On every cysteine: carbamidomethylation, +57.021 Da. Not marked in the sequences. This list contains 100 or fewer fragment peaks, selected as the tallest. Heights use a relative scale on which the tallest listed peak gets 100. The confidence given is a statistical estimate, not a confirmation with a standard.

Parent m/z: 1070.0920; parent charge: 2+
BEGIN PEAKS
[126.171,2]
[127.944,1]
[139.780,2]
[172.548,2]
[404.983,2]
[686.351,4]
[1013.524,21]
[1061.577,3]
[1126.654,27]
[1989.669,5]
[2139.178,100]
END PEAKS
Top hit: RIDSVDVLDPLGSNIVVATR
Assignment confidence: uncertain
Ion assignments:
prec	2139.178
y11	1126.654
b9	1013.524
b6	686.351
prec-NH3++	1061.577

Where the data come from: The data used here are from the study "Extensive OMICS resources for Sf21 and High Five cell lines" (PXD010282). The study covers Spodoptera frugiperda and Trichoplusia ni. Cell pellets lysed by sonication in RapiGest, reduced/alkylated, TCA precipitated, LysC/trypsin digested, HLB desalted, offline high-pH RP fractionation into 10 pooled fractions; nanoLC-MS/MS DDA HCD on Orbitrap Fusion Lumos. Sample conditions: strain: High Five; material: cells; extract: tryptic peptides, high pH reversed-phase prefractionated; method: MaxQuant Andromeda peak list, HCD FTMS. Proteins were cut into peptides with trypsin. Where isotope peaks gave a fragment's charge, it was converted to its singly charged m/z.